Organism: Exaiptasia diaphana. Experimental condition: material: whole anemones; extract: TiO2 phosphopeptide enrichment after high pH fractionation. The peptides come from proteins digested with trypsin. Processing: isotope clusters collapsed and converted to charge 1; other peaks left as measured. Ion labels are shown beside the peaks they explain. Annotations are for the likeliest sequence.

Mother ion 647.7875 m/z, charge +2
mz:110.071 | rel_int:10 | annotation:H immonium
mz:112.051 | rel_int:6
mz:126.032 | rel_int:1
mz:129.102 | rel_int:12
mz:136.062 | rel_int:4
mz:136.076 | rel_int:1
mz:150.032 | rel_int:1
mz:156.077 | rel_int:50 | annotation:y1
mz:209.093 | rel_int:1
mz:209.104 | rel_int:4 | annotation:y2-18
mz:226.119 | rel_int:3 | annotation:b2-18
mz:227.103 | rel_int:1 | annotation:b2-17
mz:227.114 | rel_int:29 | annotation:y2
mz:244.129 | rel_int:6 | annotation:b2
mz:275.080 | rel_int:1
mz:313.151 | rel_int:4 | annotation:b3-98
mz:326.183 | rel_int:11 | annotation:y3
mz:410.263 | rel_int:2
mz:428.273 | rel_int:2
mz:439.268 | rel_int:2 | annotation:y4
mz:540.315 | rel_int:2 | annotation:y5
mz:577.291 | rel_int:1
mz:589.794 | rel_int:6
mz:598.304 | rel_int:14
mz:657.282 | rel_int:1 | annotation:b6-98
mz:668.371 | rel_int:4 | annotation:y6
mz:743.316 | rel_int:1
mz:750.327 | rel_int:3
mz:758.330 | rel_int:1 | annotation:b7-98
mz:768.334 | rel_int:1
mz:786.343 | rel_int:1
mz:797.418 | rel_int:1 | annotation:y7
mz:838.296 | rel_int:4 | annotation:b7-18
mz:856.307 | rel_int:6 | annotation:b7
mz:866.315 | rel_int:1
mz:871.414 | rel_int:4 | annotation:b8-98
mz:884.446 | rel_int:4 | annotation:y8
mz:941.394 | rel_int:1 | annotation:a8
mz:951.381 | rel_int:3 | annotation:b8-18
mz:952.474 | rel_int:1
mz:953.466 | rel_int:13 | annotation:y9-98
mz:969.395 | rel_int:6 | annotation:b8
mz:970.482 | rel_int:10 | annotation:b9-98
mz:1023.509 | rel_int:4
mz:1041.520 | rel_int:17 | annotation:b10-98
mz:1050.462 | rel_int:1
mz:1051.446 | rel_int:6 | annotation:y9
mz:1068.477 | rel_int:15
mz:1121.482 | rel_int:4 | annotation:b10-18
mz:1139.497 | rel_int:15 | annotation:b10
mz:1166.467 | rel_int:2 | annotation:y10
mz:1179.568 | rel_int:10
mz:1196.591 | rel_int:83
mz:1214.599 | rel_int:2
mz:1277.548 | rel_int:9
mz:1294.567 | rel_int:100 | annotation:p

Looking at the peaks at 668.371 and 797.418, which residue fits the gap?
The difference is 129.047, which corresponds to glutamate (E), residue mass 129.043.

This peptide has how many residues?
Residues: 11.

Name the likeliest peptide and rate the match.
KDS[+79.9663]SEQTIVAH (0.95)

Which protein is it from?
Signal-induced proliferation-associated 1-like protein 3 (A0A913Y7G8), residues 1280 to 1290.

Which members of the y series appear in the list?
y1, y2, y3, y4, y5, y6, y7, y8, y9 and y10.

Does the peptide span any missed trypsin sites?
missed=1; after K1.

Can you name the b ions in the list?
b2, b7, b8 and b10.